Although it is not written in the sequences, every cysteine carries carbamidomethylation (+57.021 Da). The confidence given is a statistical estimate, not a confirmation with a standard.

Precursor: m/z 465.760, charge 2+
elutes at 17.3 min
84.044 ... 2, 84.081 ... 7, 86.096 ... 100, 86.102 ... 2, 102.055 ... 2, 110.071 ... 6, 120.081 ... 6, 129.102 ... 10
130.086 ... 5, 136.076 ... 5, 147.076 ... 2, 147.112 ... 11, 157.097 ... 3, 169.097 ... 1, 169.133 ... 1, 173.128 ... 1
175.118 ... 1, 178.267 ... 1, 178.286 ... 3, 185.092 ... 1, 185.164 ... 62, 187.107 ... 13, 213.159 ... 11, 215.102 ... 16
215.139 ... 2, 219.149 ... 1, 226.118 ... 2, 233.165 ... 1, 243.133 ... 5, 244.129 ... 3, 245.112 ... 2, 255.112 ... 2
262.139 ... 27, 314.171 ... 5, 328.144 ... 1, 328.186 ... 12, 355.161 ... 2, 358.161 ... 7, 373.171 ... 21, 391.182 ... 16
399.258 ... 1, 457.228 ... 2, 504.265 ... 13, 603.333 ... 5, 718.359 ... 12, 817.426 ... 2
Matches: {"LVDVLEDK": "weak", "LVDVIEDK": "weak"}
Peak labels (best match): 147.112 [y1], 262.139 [y2], 391.182 [y3], 504.265 [y4], 603.333 [y5], 718.359 [y6], 817.426 [y7], 213.159 [b2], 328.186 [b3], 129.102 [y1-H2O], 130.086 [y1-NH3], 244.129 [y2-H2O], 245.112 [y2-NH3], 373.171 [y3-H2O], 185.164 [a2], 187.107 [VD-CO internal], 215.102 [VD internal], 215.139 [LE-CO internal], 243.133 [LE internal], 314.171 [VDV internal], 358.161 [LED internal], 457.228 [DVLE internal], 84.044 [imm(E-H2O)], 84.081 [imm(K-NH3)], 86.096 [imm(L/I)], 102.055 [imm(E)]

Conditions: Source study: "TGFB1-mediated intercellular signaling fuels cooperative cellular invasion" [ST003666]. Sample source (organism): Homo sapiens. The sample was digested using trypsin. Acquisition details: instrument Thermo Orbitrap Fusion Lumos Tribrid, fragmentation HCD.